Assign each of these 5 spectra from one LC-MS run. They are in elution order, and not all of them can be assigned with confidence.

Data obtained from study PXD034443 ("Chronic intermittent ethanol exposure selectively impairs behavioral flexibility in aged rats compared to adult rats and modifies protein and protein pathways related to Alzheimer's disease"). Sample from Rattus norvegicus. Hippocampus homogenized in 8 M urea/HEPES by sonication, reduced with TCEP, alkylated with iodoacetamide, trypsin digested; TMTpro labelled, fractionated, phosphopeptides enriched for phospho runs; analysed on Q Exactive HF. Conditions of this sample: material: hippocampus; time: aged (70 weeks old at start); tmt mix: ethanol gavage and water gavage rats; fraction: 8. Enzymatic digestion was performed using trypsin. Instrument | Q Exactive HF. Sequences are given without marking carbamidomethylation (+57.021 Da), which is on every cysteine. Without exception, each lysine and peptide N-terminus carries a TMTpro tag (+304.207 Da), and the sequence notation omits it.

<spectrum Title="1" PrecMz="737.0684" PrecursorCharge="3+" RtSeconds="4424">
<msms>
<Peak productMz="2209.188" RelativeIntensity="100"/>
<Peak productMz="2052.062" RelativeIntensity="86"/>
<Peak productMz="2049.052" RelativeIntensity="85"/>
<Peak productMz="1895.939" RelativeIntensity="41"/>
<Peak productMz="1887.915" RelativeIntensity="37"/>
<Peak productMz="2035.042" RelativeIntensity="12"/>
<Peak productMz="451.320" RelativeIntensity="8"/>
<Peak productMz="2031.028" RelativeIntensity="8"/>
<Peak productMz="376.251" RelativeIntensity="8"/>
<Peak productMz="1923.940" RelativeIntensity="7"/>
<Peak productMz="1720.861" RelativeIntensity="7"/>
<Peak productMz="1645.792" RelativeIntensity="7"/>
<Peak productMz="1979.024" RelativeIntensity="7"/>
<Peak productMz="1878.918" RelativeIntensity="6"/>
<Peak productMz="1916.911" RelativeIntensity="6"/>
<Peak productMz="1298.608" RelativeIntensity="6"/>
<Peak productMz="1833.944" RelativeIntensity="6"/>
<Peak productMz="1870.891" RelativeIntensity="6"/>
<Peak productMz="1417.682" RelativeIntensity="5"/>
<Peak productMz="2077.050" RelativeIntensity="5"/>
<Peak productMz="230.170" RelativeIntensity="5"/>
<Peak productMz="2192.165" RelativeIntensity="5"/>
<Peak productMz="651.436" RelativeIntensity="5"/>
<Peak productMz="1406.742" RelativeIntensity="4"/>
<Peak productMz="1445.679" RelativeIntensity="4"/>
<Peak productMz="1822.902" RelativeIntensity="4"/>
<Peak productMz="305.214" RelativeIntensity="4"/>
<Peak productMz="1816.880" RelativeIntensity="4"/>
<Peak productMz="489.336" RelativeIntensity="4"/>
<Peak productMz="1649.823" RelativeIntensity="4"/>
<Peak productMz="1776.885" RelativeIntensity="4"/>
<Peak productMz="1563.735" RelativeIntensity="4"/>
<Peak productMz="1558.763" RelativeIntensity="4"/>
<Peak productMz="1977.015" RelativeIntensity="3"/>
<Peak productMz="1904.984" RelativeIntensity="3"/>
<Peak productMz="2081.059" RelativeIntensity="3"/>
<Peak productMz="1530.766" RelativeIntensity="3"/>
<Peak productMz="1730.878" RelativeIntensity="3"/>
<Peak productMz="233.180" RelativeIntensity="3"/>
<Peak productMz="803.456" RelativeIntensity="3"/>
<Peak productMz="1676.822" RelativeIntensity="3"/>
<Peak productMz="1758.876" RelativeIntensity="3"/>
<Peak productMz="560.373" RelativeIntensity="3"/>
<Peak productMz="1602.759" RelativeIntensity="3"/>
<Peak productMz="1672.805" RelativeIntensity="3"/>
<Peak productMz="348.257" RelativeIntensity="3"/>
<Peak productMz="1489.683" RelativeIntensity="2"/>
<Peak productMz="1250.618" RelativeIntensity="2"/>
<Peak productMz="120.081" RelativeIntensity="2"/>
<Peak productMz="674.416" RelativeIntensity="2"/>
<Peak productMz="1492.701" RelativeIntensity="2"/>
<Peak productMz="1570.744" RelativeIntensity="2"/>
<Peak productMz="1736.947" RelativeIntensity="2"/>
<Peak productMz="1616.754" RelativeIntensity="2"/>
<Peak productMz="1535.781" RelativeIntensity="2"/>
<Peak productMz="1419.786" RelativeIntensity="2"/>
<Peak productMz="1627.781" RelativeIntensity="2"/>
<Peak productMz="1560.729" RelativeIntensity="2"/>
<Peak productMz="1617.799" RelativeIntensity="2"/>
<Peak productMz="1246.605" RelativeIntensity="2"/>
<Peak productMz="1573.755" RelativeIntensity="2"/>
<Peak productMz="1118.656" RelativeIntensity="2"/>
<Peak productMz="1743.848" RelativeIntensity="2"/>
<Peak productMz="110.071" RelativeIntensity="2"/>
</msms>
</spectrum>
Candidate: unassigned

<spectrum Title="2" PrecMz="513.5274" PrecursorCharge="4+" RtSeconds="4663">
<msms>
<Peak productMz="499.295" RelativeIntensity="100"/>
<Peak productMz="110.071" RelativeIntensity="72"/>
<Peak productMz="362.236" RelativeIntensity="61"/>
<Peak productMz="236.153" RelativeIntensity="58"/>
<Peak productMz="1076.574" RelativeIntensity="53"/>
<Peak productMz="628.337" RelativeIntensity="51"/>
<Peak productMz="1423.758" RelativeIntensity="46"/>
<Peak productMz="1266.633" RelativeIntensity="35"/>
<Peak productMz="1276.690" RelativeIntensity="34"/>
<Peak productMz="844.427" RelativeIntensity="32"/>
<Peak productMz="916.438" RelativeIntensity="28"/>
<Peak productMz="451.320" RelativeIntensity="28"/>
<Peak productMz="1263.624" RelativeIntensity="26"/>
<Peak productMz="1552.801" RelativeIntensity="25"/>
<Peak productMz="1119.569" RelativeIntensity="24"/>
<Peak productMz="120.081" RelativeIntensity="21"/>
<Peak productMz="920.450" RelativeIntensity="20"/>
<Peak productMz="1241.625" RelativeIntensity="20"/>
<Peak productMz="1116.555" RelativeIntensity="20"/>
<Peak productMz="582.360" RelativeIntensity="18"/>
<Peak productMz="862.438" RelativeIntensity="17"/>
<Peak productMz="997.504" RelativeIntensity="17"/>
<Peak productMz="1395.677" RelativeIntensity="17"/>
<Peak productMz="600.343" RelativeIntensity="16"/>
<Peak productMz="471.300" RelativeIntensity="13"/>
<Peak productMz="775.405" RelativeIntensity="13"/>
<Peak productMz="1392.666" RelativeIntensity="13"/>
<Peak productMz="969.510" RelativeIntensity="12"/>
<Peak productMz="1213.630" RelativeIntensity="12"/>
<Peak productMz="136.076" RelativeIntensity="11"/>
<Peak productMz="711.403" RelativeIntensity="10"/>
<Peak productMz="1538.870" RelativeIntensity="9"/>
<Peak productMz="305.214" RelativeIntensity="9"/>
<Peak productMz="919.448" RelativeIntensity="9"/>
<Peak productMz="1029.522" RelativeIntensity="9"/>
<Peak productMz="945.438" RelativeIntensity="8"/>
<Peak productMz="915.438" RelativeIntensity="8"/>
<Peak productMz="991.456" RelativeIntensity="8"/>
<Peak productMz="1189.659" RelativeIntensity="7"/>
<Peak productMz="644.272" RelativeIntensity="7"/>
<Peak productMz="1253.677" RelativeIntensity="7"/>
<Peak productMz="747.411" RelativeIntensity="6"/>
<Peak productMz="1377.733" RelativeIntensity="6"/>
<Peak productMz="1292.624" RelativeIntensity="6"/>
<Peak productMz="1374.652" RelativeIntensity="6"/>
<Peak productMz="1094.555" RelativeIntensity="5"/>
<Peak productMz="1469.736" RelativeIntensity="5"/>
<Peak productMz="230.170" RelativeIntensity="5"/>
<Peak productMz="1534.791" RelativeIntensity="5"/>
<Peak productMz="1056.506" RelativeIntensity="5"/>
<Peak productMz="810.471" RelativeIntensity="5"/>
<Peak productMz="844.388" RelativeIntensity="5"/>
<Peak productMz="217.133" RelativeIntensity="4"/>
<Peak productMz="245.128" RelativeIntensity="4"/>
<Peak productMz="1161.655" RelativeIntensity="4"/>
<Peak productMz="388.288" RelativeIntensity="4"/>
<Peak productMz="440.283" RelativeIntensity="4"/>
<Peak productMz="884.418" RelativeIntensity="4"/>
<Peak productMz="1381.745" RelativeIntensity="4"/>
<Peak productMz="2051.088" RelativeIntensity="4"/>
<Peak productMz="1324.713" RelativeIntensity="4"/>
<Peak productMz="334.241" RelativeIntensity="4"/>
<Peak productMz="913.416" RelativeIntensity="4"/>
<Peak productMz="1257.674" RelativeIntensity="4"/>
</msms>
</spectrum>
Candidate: no confident match

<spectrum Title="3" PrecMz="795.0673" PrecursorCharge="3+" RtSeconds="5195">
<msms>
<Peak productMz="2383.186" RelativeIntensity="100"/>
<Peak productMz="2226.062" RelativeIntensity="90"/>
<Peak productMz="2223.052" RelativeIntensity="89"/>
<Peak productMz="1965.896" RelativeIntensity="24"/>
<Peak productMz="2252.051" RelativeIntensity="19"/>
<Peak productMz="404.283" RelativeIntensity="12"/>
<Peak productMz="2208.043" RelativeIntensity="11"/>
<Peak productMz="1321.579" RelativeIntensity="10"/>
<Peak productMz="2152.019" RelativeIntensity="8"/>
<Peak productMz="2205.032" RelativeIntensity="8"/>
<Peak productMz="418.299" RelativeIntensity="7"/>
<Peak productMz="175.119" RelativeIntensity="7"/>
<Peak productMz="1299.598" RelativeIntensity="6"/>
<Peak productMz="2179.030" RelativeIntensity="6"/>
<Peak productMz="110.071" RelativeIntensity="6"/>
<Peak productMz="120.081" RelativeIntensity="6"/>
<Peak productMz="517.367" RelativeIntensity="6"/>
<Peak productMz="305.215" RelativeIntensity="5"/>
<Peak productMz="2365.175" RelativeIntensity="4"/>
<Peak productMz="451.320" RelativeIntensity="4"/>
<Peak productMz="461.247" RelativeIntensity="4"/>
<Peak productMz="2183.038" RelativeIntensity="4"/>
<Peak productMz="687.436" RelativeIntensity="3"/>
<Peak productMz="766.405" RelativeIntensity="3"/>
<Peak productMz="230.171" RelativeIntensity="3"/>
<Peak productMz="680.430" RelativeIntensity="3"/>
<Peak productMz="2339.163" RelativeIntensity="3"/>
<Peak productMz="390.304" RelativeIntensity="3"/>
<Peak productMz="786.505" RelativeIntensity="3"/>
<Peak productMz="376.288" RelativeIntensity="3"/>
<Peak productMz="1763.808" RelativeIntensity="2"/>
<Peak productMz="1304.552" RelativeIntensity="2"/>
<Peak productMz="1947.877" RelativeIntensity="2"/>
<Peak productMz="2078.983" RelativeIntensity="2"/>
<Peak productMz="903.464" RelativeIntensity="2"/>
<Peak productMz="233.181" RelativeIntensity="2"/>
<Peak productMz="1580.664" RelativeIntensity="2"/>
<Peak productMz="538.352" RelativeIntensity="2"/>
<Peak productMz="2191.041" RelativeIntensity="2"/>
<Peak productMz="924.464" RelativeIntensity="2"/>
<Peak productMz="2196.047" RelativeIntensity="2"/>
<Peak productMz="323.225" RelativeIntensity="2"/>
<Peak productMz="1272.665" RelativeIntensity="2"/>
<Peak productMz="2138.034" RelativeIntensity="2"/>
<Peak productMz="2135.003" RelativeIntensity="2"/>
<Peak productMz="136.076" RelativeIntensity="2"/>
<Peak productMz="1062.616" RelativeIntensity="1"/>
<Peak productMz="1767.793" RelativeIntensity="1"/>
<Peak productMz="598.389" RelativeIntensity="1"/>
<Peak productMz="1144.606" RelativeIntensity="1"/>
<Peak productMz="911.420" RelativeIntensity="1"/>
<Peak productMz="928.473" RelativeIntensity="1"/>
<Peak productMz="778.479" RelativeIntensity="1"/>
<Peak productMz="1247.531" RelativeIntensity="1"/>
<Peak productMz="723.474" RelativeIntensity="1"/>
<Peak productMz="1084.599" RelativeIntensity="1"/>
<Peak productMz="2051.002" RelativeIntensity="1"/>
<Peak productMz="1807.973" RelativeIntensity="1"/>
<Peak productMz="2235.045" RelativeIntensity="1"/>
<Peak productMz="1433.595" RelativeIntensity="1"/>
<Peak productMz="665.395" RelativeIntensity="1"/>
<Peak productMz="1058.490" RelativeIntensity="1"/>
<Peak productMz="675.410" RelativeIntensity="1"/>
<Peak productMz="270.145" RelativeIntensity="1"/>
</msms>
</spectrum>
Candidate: LPTAVFEGPSFGYTEQSAR plus a sodium ion in place of a proton (+21.982 Da), site not determined (confidence 90%)
From protein: Dystrobrevin, alpha (Dtna, A0A8I6AQU5)
Annotated peaks:
  2383.19 prec
  1965.90 y18
  418.30 b1
  175.12 y1
  1299.60 y12
  120.08 Imm-F
  305.22 whole tag
  461.25 y4
  687.44 b4
  390.30 a1
  786.51 b5
  1947.88 y18-H2O
  1580.66 y14-NH3
  2138.03 b17
  136.08 Imm-Y
  1767.79 y16
  598.39 b3-H2O
  911.42 y8
  1084.60 b7
  2051.00 b16
  1433.60 y13-NH3
  1058.49 y9

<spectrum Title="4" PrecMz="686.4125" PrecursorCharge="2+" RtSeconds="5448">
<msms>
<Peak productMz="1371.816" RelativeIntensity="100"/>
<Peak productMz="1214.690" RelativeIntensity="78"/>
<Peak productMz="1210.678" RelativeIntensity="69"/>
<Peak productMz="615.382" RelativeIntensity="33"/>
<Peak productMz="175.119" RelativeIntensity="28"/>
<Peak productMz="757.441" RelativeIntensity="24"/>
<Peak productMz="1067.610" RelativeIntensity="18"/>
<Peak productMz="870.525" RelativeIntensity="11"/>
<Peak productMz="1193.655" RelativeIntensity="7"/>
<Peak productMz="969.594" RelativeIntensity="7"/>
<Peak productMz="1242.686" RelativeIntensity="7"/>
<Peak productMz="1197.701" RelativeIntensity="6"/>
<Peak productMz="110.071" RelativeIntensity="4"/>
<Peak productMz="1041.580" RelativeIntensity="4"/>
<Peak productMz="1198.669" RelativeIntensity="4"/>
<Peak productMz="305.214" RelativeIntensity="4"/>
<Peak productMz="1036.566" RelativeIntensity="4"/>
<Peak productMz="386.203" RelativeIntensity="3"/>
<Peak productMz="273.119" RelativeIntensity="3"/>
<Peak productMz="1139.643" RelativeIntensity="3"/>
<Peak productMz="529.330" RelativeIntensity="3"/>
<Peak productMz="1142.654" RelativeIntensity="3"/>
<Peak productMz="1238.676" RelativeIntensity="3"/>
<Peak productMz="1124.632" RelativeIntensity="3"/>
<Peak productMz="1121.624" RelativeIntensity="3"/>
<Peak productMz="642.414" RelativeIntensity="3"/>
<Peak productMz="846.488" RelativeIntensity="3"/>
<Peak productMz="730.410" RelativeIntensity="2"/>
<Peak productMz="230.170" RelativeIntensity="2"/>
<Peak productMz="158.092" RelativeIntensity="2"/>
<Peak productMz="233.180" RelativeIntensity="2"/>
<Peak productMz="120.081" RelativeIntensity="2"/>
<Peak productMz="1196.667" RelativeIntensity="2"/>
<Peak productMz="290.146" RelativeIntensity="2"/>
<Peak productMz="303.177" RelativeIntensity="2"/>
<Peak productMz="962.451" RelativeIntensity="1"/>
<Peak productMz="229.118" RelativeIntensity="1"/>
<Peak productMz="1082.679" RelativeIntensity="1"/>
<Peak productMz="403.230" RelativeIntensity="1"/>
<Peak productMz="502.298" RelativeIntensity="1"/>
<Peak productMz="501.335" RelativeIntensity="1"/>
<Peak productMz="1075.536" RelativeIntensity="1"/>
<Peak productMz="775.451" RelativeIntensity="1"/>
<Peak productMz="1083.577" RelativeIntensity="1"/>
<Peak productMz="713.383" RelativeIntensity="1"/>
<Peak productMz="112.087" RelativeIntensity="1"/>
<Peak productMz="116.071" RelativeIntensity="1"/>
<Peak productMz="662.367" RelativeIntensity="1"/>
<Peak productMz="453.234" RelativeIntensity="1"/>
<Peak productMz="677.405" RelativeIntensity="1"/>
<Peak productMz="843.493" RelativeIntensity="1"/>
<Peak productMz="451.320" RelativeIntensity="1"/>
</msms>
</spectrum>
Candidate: E[-18.0106]IIDLVLDR (confidence 90%)
Modified residues: dehydration on E1; Explained intensity: 51%
Annotated peaks:
  1371.82 prec
  615.38 y5
  175.12 y1
  757.44 b4
  870.53 b5
  969.59 b6
  1197.70 b8
  305.21 whole tag
  386.20 y3-NH3
  273.12 y2-NH3
  529.33 b2
  642.41 b3
  730.41 y6
  158.09 y1-NH3
  290.15 y2
  1082.68 b7
  403.23 y3
  502.30 y4
  501.34 a2
  713.38 y6-NH3
  112.09 Imm-R-NH3
  677.41 prec-H2O(2+)
  843.49 y7

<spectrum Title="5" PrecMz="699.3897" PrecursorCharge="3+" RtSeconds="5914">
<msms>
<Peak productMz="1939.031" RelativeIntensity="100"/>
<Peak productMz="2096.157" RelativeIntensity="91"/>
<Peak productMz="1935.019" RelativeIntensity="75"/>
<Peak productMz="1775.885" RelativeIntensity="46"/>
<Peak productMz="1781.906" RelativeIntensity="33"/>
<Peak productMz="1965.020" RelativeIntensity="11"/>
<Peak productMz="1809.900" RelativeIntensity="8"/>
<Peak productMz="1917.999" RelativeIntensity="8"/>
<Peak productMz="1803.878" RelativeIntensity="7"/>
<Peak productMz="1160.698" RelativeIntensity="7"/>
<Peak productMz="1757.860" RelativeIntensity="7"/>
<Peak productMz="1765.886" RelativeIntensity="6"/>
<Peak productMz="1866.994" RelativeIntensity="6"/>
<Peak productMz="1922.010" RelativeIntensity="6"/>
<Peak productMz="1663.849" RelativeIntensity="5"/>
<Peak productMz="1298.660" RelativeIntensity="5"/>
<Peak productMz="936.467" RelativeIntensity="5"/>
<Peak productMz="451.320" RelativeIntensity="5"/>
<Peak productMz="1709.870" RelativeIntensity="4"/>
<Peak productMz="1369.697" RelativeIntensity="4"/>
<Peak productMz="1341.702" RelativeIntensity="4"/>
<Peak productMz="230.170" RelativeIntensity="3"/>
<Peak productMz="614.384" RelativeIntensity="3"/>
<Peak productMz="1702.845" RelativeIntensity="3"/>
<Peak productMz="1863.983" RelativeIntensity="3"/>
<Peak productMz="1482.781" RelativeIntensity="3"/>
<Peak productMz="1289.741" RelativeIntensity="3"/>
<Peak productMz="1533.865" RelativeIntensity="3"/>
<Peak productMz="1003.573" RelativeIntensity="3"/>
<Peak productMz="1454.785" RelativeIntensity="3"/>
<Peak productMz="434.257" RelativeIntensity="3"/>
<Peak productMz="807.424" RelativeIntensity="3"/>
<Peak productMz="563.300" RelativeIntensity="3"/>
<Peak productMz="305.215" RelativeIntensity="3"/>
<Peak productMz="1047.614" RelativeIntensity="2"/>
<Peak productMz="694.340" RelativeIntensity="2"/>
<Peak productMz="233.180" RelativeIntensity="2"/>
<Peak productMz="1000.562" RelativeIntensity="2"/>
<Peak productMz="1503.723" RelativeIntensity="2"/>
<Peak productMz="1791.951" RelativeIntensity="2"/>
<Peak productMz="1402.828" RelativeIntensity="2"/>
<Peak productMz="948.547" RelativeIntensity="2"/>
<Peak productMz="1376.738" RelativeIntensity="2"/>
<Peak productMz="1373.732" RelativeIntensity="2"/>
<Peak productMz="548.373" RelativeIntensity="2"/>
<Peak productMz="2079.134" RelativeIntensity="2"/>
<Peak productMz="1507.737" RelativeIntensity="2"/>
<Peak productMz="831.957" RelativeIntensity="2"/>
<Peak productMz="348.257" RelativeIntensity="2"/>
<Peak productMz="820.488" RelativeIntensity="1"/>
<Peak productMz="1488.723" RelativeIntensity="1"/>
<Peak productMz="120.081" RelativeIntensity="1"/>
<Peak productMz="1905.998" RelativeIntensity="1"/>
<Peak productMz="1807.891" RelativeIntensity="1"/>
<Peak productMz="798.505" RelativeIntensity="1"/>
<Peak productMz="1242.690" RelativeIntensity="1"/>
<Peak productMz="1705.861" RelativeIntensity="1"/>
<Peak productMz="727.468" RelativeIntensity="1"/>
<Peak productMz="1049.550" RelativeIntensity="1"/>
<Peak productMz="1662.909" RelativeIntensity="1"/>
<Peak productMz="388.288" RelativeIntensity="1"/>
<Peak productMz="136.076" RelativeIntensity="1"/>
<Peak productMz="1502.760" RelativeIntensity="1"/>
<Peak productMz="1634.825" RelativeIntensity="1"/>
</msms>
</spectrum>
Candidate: none found